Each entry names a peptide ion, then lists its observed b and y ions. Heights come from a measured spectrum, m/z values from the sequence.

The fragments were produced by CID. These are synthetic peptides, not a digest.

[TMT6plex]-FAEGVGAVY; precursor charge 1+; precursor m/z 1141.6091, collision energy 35
377.24 6 b1+
448.28 9 b2+
577.32 24 b3+
634.34 25 b4+
733.41 38 b5+
790.43 33 b6+
861.47 87 b7+
960.54 100 b8+

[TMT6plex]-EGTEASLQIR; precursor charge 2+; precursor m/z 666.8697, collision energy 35
288.20 7 y2+
359.21 45 b1+
416.26 20 y3+
459.26 3 y8++
517.28 25 b3+
529.35 11 y4+
616.38 20 y5+
646.32 100 b4+
687.41 96 y6+
717.36 46 b5+
804.39 76 b6+
816.46 27 y7+
917.51 59 y8+
974.53 96 y9+
1045.54 87 b8+
1158.62 38 b9+

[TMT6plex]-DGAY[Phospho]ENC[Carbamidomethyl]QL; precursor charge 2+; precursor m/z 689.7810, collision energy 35
260.16 19 y2+
345.20 37 b1+
402.22 12 b2+
420.19 37 y3+
473.26 42 b3+
534.23 35 y4+
663.28 100 y5+
716.29 93 b4+
845.33 58 b5+
906.31 21 y6+
959.37 95 b6+
977.34 5 y7+
1034.36 7 y8+
1119.40 88 b7+

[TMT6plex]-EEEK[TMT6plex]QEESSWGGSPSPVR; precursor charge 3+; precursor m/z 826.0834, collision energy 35
359.21 4 b1+
378.70 7 y8++
458.27 16 y4+
471.74 7 y9++
487.78 13 b4++
488.26 20 b2+
551.81 18 b5++
555.32 20 y5+
558.78 4 y11++
616.33 76 b6++
617.30 16 b3+
642.36 11 y6+
680.85 93 b7++
687.82 18 y13++
699.38 29 y7+
724.37 47 b8++
751.85 20 y14++
756.40 60 y8+
767.89 71 b9++
860.93 11 b10++
889.44 29 b11++
917.95 24 b12++
930.48 36 y15++
942.48 36 y9+
961.46 64 b13++
974.56 29 b4+
995.00 42 y16++
1029.51 29 y10+
1053.51 62 b15++
1059.52 36 y17++
1116.54 58 y11+
1151.57 100 b17++
1231.66 2 b6+
1245.59 27 y12+
1360.70 2 b7+
1374.63 4 y13+
1447.73 2 b8+
1502.69 7 y14+

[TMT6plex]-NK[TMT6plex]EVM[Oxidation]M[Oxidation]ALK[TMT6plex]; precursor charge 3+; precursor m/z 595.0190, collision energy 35
188.64 1 y1++
344.21 7 b1+
351.24 12 b2++
354.22 2 y4++
376.28 47 y1+
415.76 100 b3++
427.74 8 y5++
465.29 62 b4++
477.27 2 y6++
489.36 39 y2+
538.81 34 b5++
541.79 7 y7++
560.40 38 y3+
612.33 27 b6++
647.85 32 b7++
701.47 3 b2+
704.39 23 b8++
707.43 17 y4+
720.42 9 y8++
830.51 6 b3+
854.47 15 y5+
929.58 12 b4+
953.54 7 y6+
1076.62 3 b5+
1082.58 1 y7+